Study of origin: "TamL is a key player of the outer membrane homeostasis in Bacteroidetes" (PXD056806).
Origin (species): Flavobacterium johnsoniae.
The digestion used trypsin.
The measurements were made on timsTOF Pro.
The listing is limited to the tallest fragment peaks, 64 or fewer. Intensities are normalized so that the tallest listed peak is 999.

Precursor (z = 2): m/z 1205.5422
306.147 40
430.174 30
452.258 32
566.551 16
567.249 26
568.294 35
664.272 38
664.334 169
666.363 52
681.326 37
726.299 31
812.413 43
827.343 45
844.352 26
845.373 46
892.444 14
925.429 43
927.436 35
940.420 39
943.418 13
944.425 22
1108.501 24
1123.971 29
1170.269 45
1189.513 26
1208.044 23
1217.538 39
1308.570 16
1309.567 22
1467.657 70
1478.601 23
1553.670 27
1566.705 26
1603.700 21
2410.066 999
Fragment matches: {"452.258": "y4", "664.334": "y6", "940.420": "y8", "1217.538": "y10", "1467.657": "y12", "1566.705": "y13", "567.249": "b5", "844.352": "b7", "943.418": "b8", "664.272": "b6-NH3", "827.343": "b7-NH3", "925.429": "b8-H2O", "2410.066": "prec"}
Top candidate: FSGQFNYVYSNYEFPDSFAK
ID confidence: 0.90
PTMs: none; Error: +4.5 ppm; Intensity explained: 70%; Backbone bonds with an ion: 7 of 19; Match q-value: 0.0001; Neutral mass: 2409.070 Da